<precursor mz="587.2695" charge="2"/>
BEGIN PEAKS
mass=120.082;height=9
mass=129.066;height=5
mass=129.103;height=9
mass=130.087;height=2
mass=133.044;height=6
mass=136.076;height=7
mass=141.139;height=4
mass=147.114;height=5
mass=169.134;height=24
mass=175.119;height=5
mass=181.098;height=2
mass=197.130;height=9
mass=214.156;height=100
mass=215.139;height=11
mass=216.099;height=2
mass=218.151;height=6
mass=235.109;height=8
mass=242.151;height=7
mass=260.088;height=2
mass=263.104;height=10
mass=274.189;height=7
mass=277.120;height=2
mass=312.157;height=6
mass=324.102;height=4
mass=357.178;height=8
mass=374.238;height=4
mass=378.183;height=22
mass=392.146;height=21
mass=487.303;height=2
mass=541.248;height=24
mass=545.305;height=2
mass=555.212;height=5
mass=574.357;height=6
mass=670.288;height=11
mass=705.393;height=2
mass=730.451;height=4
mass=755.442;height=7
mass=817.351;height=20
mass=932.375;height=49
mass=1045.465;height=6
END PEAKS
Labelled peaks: y1 +K 147.114, y2 +A 218.151, y3 +C[Carbamidomethyl] 378.183, y4 +Y 541.248, y5 +E 670.288, y6 +F 817.351, y7 +D 932.375, y8 +I 1045.465, b2 +GA 129.066, b3 +I 242.151, b4 +D 357.178, y1-H2O 129.103, y1-NH3 130.087, a3 214.156, internal DF-CO 235.109, internal DF 263.104, internal FE 277.120, internal YC[Carbamidomethyl] 324.102, internal DFE 392.146, internal DFEY 555.212, imm F 120.082, imm C(cam) 133.044, imm Y 136.076
Assignment: GAIDFEYC[Carbamidomethyl]AK - very strong, 99%
Modified residues: carbamidomethylation on C8
Formula: C52H76N12O17S
Cleavages seen: 8 of 9
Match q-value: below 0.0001

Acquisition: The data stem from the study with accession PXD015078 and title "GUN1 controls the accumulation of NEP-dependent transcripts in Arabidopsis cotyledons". Origin (species): Arabidopsis thaliana. Conditions of this sample: strain: Col-0; genotype: wild type; material: seedlings (cotyledons); treatment: lincomycin; time: 6 days after sowing; extract: soluble protein fraction. The protease used was trypsin. These spectra were measured on Q Exactive.